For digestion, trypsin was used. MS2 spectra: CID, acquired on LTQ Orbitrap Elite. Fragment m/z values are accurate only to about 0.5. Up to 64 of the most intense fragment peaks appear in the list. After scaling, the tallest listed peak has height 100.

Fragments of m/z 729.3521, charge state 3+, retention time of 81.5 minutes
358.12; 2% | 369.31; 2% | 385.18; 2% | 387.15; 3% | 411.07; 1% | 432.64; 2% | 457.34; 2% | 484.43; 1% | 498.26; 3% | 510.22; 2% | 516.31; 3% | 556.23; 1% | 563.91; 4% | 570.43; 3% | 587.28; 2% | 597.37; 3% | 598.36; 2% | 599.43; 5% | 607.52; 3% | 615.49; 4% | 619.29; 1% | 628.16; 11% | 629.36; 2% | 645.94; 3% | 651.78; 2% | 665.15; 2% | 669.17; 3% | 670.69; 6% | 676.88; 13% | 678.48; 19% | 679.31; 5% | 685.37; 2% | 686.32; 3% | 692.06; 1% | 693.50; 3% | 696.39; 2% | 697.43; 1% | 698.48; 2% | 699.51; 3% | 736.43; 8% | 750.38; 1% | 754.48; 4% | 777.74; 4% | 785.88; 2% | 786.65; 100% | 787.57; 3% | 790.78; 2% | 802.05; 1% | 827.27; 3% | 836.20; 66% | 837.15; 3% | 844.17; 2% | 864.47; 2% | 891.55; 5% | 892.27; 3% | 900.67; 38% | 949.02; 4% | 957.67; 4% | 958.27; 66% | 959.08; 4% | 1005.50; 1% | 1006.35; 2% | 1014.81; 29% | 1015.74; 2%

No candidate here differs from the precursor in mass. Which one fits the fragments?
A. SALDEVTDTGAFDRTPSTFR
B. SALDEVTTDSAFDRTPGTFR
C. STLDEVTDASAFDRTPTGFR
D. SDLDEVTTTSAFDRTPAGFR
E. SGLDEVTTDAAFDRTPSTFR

A.

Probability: 99%
Labelled peaks:
516.31 b5
599.43 y10^2
607.52 y5
615.49 b6
628.16 y11^2
676.88 y18^3
678.48 y12^2
698.48 b7-18
786.65 y14^2
836.20 y15^2
864.47 y7
900.67 y16^2
958.27 y17^2
1014.81 y18^2